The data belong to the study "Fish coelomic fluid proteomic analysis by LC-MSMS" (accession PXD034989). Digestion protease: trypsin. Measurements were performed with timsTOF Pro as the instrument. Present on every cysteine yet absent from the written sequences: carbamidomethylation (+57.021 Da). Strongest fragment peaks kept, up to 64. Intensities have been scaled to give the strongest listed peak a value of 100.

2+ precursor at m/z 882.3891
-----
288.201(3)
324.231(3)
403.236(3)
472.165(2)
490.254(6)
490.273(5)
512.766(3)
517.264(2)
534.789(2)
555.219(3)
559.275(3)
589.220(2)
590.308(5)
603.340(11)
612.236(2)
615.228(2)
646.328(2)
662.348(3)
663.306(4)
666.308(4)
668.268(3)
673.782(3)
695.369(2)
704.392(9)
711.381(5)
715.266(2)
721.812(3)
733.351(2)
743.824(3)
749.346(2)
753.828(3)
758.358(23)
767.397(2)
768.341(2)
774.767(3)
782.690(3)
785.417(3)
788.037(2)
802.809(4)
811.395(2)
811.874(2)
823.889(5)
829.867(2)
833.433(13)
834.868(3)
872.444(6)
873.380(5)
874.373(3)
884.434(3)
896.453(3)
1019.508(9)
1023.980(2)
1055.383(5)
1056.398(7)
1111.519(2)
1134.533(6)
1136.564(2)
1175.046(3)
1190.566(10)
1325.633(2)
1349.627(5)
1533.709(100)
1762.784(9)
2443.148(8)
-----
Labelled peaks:
288.201,y2+ +LR
490.254,y4+ +SD
603.340,y5+ +L
704.392,y6+ +T
833.433,y7+ +E
1019.508,y8+ +W
1134.533,y9+ +D
1349.627,y12+ +GTG
1533.709,y14+ +PS
472.165,b5+
666.308,y12-H2O++
758.358,y14-H2O++
873.380,p-H2O++
Proposed peptides:
#1 DDPSGTGDWETLSDLR: 99%
Monoisotopic mass: 1762.7646 Da
Precursor error: -0.5 ppm
Backbone bonds with an ion: 10 of 15
Order not fixed by the main ion series: P3-S4, T6-G7, S13-D14, L15-R16